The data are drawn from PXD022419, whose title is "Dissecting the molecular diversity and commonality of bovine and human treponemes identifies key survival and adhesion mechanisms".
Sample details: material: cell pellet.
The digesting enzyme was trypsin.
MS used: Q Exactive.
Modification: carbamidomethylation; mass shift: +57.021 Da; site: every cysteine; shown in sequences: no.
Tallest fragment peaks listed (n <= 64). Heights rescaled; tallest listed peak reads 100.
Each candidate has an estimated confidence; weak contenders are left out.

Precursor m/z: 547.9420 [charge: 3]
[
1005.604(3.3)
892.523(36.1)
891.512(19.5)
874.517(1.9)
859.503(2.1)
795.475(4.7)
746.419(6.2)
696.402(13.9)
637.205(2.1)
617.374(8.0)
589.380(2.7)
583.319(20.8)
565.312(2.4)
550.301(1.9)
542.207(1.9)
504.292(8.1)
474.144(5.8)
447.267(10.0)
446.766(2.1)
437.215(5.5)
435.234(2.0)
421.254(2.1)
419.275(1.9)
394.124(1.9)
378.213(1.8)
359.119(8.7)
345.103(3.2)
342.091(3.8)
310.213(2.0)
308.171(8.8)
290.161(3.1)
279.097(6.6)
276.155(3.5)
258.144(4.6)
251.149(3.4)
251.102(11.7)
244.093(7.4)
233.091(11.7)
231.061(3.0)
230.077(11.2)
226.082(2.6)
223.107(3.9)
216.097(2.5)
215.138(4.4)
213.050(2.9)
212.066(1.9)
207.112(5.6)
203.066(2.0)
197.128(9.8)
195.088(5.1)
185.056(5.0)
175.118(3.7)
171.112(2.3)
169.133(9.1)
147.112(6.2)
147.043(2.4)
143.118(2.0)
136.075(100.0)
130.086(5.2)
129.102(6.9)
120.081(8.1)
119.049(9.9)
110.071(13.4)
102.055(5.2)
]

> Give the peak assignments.
imm. E 102.055, imm. H 110.071, y1-H2O 129.102, y1-NH3 130.086, imm. Y 136.075, GI-CO internal 143.118, y1 147.112, PV-CO internal 169.133, GI internal 171.112, HG internal 195.088, PV internal 197.128, DD-CO internal 203.066, NE-CO internal 216.097, NE-H2O internal 226.082, DN internal 230.077, DD internal 231.061, NE internal 244.093, a2 251.102, IH internal 251.149, y2-H2O 258.144, y2 276.155, b2 279.097, IHG internal 308.171, LPV internal 310.213, DDN internal 345.103, DNE internal 359.119, b3 394.124, IHGI internal 421.254, HGIE internal 437.215, y8++ 446.766, PVIH internal 447.267, DDNE internal 474.144, PVIHG internal 504.292, y5-H2O 565.312, y5 583.319, PVIHGI internal 617.374, b5 637.205, y6 696.402, y7 795.475, y8-H2O 874.517, y8 892.523, y9 1005.604

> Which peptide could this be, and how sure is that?
YDDNELPVIHGIEK (near certain, 99%)

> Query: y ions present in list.
y1, y2, y5, y6, y7, y8 and y9.

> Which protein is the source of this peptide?
Small ribosomal subunit protein uS8 (rpsH, A0AA87NW18, Treponema medium), residues 66 to 79.

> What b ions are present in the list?
b2, b3 and b5.